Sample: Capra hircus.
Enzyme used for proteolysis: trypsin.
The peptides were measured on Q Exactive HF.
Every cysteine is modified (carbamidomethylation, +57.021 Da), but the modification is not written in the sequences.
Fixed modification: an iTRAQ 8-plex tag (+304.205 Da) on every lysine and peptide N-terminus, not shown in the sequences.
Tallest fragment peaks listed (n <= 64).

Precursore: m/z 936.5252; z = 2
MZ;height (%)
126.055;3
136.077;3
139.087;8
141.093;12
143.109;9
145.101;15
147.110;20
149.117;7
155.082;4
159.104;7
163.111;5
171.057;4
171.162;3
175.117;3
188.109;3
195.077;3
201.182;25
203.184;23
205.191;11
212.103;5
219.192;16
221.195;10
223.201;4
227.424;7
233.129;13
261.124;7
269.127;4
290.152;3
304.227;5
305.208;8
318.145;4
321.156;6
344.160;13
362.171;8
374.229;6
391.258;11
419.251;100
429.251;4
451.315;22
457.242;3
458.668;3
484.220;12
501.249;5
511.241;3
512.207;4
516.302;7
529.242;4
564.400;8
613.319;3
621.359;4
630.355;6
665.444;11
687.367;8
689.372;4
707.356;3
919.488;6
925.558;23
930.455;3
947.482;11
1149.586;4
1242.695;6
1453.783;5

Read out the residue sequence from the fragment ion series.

Precursor record: m/z 936.5252 | charge 2+ | neutral mass 1871.036 Da.

y series from the C-terminal end, starting value H2O + H+ (19.018):
y1 451.315: +432.297 = K(+304.21)
y2 564.400: +113.085 = L/I
y3 665.444: +101.044 = T
y5 925.558: +260.114 = possibly L/I + M(+15.99), or P + Y (order not shown)
y? 1242.695: +317.137 = possibly M + W (order not shown)
y? 1453.783: +211.088 = possibly N + P (order not shown)
Final y -> MH+: 418.26 = N with the terminal +304.21

We read the b series from the N-terminus, starting from a proton (1.007):
b1 419.251: +418.244 = N with the terminal +304.21
b2 516.302: +97.051 = P
b4 687.367: +171.065 = possibly G + N (order not shown)
b6 947.482: +260.115 = possibly L/I + M(+15.99), or P + Y (order not shown)

b 516.302 plus y 1242.695 differs from the neutral mass plus two protons by 114.05 = N
b 687.367 plus y 1242.695 differs from the neutral mass plus two protons by 57.01 = G

What the steps support is NPNG{260.115}{260.114}TLK; they leave the rest open. I and L are not distinguished.

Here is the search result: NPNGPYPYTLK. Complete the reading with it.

PY weighs 260.116, for the gap of 260.115.
PY weighs 260.116, for the gap of 260.114.
The whole peptide comes to 1871.040 Da, against 1871.036 measured.

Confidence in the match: firm
Marked peaks:
b1	419.251
y5	925.558
y1	451.315
internal PYT-18	344.160
b6	947.482
a1	391.258
y3	665.444
internal PYT	362.171
intact tag	305.208
b4	687.367
y2	564.400
b2	516.302
y8	1242.695
a6	919.488
y10	1453.783
internal PN	212.103
internal GP	155.082
internal GPY	318.145
b6-17	930.455
Y immonium	136.077
b3-17	613.319